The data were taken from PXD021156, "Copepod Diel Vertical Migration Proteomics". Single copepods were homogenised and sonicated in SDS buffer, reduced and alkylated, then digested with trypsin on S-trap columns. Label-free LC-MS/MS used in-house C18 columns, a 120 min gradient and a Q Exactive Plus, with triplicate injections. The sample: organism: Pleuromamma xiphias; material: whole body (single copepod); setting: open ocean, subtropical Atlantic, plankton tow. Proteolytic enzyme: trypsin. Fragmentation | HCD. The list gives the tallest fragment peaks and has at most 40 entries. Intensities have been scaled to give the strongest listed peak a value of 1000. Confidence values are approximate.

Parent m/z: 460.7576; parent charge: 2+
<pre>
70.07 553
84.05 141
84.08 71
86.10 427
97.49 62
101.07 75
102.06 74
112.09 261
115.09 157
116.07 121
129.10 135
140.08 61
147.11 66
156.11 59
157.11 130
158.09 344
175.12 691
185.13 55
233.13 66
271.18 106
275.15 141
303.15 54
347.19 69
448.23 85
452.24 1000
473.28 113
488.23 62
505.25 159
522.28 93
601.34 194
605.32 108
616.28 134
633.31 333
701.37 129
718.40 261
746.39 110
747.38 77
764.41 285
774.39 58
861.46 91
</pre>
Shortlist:
- RYQQGLR	0.90
Modified residues: none
Chemical formula: C39H65N15O11
Precursor error: +2.0 ppm
Explained intensity: 68%
Backbone bonds with an ion: 5 of 6
Measured neutral mass: 919.501 Da
Order not shown by the fragments: Q4-G5
Assignments:
  84.05 Imm-Q-NH3
  86.10 Imm-L/I
  101.07 Imm-Q
  112.09 Imm-R-NH3
  157.11 y1-H2O
  158.09 y1-NH3
  175.12 y1
  271.18 y2-NH3
  303.15 b2-NH3
  448.23 b3
  452.24 parent-NH3++
  473.28 y4
  601.34 y5
  605.32 a5
  616.28 b5-NH3
  633.31 b5
  718.40 a6
  746.39 b6
  747.38 y6-NH3
  764.41 y6